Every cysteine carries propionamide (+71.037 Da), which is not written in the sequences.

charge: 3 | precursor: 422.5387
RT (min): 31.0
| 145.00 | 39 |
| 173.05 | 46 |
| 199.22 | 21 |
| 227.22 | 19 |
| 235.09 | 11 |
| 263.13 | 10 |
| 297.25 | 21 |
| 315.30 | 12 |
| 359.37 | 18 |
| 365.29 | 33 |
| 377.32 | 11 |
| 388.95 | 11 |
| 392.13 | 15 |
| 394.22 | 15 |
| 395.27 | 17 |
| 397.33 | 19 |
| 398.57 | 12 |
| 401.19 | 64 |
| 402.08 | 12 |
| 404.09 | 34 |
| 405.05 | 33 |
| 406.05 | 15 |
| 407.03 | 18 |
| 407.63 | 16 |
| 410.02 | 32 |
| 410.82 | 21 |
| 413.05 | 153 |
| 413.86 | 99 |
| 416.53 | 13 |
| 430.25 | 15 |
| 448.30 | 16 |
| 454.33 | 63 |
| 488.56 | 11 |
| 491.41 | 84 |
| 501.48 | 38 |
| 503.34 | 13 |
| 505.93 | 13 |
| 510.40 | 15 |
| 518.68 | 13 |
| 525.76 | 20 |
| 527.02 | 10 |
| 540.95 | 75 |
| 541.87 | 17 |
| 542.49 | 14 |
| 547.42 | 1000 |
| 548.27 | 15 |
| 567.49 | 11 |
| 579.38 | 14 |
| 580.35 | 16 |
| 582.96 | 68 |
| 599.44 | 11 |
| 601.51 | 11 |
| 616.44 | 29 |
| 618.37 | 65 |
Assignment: TAWNAEDRFR
How sure: high
Mods: none | Chemical formula: C55H80N18O17 | Theoretical neutral mass: 1264.5949 Da | Backbone bonds with an ion: 3 of 9 | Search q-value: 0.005 | Neutral mass: 1264.594 Da
Identified fragments:
145.00 → a2+
173.05 → b2+
454.33 → y7++
547.42 → y8++
582.96 → y9++

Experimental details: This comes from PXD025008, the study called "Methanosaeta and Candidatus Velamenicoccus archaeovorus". Sample details: run type: fraction series; organism: Methanosaeta and Candidatus Velamenicoccus archaeovorus (enrichment culture); material: cells; medium: methanogenic medium with limonene as carbon source; extract: 10 000 S pellet (10kS cells); fraction: gel slice 10. Enzyme used for proteolysis: trypsin. These are CID spectra acquired on LTQ Orbitrap Velos. Fragment tolerance: 0.5 m/z.